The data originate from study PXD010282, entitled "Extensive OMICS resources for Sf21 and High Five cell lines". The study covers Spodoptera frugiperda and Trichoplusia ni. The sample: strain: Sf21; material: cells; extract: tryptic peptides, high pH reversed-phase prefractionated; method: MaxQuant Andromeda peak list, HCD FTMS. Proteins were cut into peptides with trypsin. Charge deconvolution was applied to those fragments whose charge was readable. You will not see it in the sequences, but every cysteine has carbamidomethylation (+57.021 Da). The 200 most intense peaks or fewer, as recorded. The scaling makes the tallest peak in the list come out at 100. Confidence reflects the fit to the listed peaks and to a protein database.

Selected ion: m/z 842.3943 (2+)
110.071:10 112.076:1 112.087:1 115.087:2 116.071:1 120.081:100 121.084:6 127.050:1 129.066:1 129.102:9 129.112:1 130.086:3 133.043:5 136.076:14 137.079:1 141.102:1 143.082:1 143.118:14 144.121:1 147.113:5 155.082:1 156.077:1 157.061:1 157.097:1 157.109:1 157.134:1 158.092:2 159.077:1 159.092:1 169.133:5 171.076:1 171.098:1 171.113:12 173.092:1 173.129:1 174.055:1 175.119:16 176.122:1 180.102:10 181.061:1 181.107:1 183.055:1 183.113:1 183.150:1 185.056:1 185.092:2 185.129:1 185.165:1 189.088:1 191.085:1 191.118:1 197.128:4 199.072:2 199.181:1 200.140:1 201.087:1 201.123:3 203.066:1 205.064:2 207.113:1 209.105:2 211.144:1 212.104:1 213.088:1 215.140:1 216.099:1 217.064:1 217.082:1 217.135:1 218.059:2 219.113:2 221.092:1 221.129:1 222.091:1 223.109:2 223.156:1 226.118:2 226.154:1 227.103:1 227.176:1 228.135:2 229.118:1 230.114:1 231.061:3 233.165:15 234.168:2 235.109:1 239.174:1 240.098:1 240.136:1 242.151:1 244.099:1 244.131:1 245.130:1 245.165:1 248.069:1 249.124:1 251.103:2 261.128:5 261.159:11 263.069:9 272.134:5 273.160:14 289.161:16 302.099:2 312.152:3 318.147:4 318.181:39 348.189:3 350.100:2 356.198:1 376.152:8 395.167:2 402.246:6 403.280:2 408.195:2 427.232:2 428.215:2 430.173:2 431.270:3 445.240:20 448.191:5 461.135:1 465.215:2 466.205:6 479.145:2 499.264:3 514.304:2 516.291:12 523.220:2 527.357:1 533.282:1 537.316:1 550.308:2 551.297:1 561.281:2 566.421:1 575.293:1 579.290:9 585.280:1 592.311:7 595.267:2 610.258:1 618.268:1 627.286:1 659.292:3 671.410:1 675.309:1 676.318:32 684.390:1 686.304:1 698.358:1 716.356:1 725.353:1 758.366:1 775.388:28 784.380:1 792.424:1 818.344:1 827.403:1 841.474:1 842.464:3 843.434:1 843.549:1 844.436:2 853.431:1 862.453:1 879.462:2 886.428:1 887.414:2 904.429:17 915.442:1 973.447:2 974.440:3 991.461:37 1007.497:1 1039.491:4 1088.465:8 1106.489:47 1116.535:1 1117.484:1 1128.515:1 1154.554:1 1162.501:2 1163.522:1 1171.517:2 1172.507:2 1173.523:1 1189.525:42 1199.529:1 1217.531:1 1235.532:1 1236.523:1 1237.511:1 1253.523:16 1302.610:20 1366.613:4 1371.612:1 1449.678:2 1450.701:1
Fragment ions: 175.12 y1, 289.16 y2, 402.25 y3, 516.29 y4, 676.32 y5, 775.39 y6, 904.43 y7, 991.46 y8, 1106.49 y9, 1253.52 y10, 1366.61 y11, 171.11 b2, 318.18 b3, 157.11 y1-H2O, 158.09 y1-NH3, 272.13 y2-NH3, 499.26 y4-NH3, 659.29 y5-NH3, 758.37 y6-NH3, 973.45 y8-H2O, 974.44 y8-NH3, 1189.53 y10-CH4SO, 1302.61 y11-CH4SO, 1449.68 y12-CH4SO, 514.30 b5-CH4SO, 716.36 b7-CH4SO, 143.12 a2, 185.06 int DS-H2O, 189.09 int SE-CO, 199.07 int SE-H2O, 200.14 int NI-CO, 201.12 int EV-CO, 203.07 int DS, 217.08 int SE, 228.14 int NI, 229.12 int EV, 233.17 int LF-CO, 261.13 int LM(ox), 261.16 int LF, 263.07 int M(ox)D, 350.10 int M(ox)DS, 376.15 int LM(ox)D, 408.20 int FLM(ox), 479.15 int M(ox)DSE, 523.22 int FLM(ox)D, 112.09 imm. R-NH3, 120.08 imm. F, 129.11 imm. R, 133.04 imm. C(cam), 121.08 imm. F isotope, 144.12 a2 isotope, 176.12 y1 isotope, 234.17 int LF-CO isotope
Leading candidate: GLFLM(ox)DSEVCNINR
Posterior probability: 99%
Modified residues: oxidation on M5
Elemental formula: C70H114N20O24S2
Theoretical neutral mass: 1682.7756 Da
Share of listed intensity explained: 66%
Bond coverage: 12 of 13
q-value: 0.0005
Measured neutral mass: 1682.774 Da
Stretches of unproven order: G1-L2